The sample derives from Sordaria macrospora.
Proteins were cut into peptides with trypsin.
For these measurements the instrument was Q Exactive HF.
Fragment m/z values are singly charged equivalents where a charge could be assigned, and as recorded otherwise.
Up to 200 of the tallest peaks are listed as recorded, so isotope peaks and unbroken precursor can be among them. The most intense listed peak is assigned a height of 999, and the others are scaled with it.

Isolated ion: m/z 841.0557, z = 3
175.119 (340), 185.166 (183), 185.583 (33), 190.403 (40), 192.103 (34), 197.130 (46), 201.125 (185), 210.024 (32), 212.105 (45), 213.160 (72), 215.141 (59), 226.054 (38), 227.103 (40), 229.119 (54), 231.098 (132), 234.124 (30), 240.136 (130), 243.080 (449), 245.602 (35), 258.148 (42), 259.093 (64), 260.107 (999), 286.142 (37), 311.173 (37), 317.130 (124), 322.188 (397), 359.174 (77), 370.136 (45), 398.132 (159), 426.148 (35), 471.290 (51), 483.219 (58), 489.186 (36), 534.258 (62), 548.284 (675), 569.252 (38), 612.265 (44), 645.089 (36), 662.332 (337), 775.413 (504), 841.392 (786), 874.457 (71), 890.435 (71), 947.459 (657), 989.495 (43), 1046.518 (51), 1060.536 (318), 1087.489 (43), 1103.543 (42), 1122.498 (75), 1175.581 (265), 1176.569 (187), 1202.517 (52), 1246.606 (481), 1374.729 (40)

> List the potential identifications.
  MQGDGGLTEEEKADLGDLNPEFR - 99%

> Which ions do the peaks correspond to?
y1 = 175.119; int(LT-18) = 197.130; int(DL-28) = 201.125; int(NP) = 212.105; int(LT) = 215.141; int(PE) = 227.103; int(DL) = 229.119; int(TE) = 231.098; int(EK-18) = 240.136; b2-17 = 243.080; int(EK) = 258.148; int(EE) = 259.093; b2 = 260.107; int(DLG) = 286.142; b3 = 317.130; y2 = 322.188; int(TEEE) = 489.186; y4 = 548.284; y5 = 662.332; y6 = 775.413; y7 = 890.435; y8 = 947.459; y9 = 1060.536; y10 = 1175.581; y11 = 1246.606

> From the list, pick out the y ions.
y1, y2, y4, y5, y6, y7, y8, y9, y10 and y11.

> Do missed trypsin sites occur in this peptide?
The enzyme failed to cut after K12, giving a count of 1.

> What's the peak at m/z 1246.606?
Ion y11 is the peak at m/z 1246.606: the last 11 residues (ADLGDLNPEFR), charge 1+.